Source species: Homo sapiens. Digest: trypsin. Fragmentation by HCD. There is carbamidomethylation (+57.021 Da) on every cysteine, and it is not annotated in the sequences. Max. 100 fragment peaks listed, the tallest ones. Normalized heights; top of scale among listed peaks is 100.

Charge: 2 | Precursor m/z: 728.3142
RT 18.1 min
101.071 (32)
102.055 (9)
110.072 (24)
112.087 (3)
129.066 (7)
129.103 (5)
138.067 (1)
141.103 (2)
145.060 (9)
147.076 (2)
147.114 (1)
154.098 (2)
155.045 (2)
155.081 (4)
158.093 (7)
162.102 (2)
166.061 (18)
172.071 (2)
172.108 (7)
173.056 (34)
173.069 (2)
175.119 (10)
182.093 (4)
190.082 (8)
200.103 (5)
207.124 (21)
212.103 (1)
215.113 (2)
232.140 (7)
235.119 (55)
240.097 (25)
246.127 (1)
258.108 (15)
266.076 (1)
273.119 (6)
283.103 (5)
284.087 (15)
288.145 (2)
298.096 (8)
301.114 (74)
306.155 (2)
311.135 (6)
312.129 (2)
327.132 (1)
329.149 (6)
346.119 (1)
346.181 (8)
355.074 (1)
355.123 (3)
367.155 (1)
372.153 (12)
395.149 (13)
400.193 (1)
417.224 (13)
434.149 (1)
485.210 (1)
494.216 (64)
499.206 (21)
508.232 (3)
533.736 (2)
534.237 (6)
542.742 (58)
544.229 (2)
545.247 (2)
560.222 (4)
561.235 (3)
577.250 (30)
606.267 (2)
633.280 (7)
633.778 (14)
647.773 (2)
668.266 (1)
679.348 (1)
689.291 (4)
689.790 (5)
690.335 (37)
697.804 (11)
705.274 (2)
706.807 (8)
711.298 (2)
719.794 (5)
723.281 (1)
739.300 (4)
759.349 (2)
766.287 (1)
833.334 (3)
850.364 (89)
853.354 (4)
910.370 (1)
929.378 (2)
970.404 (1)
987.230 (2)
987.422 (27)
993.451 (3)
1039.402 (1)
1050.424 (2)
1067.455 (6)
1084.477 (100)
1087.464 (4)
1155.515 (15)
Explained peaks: y1 175.119; y2 232.140; y3 346.181; y4 417.224; y5 577.250; y6 690.335; y7 850.364; y8 987.422; y8^2+ 494.216; y9 1084.477; y9^2+ 542.742; y10 1155.515; b1 173.056; b2 301.114; b3 372.153; b5 606.267; b6 766.287; b8 1039.402; y1-NH3 158.093; y2-NH3 215.113; y4-NH3 400.193; y5-NH3 560.222; y7-NH3 833.334; y8-NH3 970.404; y9-NH3 1067.455; y11-NH3^2+ 633.778; b2-H2O 283.103; b2-NH3 284.087; b3-NH3 355.123; a1 145.060; a2 273.119; parent-NH3^2+ 719.794; int(NG) 172.071; int(QA-CO) 172.108; int(QA) 200.103; int(PH-CO) 207.124; int(PH) 235.119; int(HC) 298.096; int(APH) 306.155; int(CAN) 346.119; int(PHC) 395.149; int(CIC) 434.149; int(PHCI) 508.232; int(PHCIC) 668.266; int(PHCICA) 739.300; imm(Q) 101.071; imm(E) 102.055; imm(H) 110.072; imm(R-NH3) 112.087
First choice: (carb)-EQAPHCICANGR - firm
Theoretical neutral mass: 1454.6143 Da | Mass error: -0.3 ppm | Bond coverage: 11 of 11 | Protein: Alpha-2-macroglobulin (A2M, P01023) | Location: 842-853 | Species: Homo sapiens | Neutral mass: 1454.614 Da